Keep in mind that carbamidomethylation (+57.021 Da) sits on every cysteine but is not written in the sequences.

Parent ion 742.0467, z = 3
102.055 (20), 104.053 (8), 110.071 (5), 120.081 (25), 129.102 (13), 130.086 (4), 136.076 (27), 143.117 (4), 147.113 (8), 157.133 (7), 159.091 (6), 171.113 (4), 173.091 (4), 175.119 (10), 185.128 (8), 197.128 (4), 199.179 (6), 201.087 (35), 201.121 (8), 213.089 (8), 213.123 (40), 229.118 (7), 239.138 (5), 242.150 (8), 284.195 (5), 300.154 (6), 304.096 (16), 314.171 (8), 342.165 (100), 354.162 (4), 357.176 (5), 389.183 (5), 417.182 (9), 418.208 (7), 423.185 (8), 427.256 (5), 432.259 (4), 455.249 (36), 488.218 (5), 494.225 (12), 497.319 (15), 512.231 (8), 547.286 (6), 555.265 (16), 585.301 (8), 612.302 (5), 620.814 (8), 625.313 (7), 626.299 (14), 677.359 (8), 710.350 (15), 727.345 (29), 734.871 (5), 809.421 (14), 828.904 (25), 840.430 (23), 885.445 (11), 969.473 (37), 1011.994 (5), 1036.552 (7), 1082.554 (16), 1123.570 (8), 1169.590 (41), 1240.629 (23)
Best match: (+27.99)-IAELLGMDLASLEITAHNER
P(correct): 90%
Molecular formula: C95H158N26O33S | Monoisotopic mass: 2223.1205 Da | Precursor mass error: -1.0 ppm | Intensity explained: 71% | Backbone bonds with an ion: 16 of 19 | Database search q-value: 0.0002 | From protein: Ryanodine receptor 1 (Ryr1, E9PZQ0) | Measured neutral mass: 2223.118 Da | Order not fixed by the main ion series: I1-A2, G6-M7, N18-E19
Labelled peaks: b3 342.165, y10 1169.590, b2 213.123, y8 969.473, b4 455.249, int. AE 201.087, y6 727.345, y15++ 828.904, y7 840.430, y11 1240.629, imm. E 102.055, y9 1082.554, int. GMD 304.096, y4 555.265, y5 626.299, y16++ 885.445, y1 175.119, int. LGMD 417.182, y10++ 585.301, imm. M 104.053, a2 185.128, y11++ 620.814, int. SL 201.121, y12++ 677.359, a3 314.171, y3 418.208, int. DL 229.118, int. DLA 300.154, y13++ 734.871, y11-NH3++ 612.302, int. LLG 284.195, imm. H 110.071, a4 427.256, int. TA 173.091, int. LG-CO 143.117, int. LG 171.113

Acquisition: Material from Mus musculus was analysed. Sample details: genotype: wild type; material: skeletal muscle; extract: integral membrane fraction (carbonate-extracted); time: adult. Digested with trypsin.